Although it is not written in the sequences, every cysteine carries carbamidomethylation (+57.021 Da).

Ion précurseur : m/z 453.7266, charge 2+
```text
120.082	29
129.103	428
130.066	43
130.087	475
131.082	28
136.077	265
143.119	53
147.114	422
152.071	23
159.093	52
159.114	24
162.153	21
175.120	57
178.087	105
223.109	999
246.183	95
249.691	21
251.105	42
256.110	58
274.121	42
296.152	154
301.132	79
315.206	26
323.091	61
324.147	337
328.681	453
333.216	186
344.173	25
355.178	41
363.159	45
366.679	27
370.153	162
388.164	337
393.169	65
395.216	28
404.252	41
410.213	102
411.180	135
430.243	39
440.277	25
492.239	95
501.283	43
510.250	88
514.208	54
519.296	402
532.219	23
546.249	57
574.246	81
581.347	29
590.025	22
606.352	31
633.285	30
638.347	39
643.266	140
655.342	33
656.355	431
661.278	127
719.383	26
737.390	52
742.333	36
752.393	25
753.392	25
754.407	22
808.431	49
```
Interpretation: SYHWSVK
Conf.: 99%
Elemental formula: C43H59N11O11; Mass error: -1.0 ppm; Intensity explained: 84%; Bonds covered: 6 of 6; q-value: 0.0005; Observed mass: 905.439 Da; Order not fixed by the main ion series: none
Assigned peaks:
129.103  y1-H2O
130.087  y1-NH3
136.077  imm. Y
147.114  y1
159.093  imm. W
223.109  a2
246.183  y2
251.105  b2
256.110  internal WS-H2O
274.121  internal WS
296.152  internal HW-CO
301.132  internal YH
315.206  y3-H2O
324.147  internal HW
328.681  y5++
333.216  y3
370.153  b3-H2O
388.164  b3
393.169  internal HWS-H2O
410.213  y6++
411.180  internal HWS
501.283  y4-H2O
510.250  internal HWSV
519.296  y4
546.249  a4
574.246  b4
633.285  a5
638.347  y5-H2O
643.266  b5-H2O
656.355  y5
661.278  b5
742.333  b6-H2O

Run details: The sample derives from Trichoplusia ni. The sample: strain: High Five cells; material: purified recombinant human UBR4/KCMF1/CALM1 complex with copurified insect proteins; extract: HisTrap affinity and size-exclusion purification. The digestion used trypsin. Measured on Orbitrap Exploris 480 (HCD).